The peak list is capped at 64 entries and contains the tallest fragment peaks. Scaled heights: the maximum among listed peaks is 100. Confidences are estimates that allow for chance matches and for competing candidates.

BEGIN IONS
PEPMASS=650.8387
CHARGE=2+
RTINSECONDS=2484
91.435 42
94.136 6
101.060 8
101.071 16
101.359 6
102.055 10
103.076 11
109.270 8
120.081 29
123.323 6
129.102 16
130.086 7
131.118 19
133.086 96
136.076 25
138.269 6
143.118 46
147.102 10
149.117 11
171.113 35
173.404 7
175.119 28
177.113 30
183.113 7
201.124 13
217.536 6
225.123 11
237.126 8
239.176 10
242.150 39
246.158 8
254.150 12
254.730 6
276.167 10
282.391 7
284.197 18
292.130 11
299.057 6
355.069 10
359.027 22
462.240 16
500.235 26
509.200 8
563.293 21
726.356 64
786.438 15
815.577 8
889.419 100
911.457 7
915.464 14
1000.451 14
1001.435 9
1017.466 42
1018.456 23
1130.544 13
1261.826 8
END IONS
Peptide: GLLQYYTWTR 99%
Formula: C62H89N15O16
Mass error: +1.3 ppm
Matched intensity: 44%
From protein: TATA box-binding protein-associated factor RNA polymerase I subunit A (Taf1a, P97357)
Protein positions: 185-194
Measured neutral mass: 1299.663 Da
Residues whose order the peaks leave open: G1-L2
Annotation: 889.419 = y6, 726.356 = y5, 143.118 = a2, 242.150 = int. LQ, 171.113 = b2, 175.119 = y1, 500.235 = y7-H2O^2, 136.076 = Imm-Y, 563.293 = y4, 284.197 = b3, 101.071 = Imm-Q, 462.240 = y3, 1000.451 = y7-NH3, 292.130 = int. QY, 276.167 = y2

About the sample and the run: The sample derives from Mus musculus. Sample conditions: strain: B16F10; material: cells; genotype: stable expression of TurboID-MFN2; extract: streptavidin pull-down of biotinylated proteins. Enzyme used for proteolysis: trypsin. Measured on Q Exactive (HCD).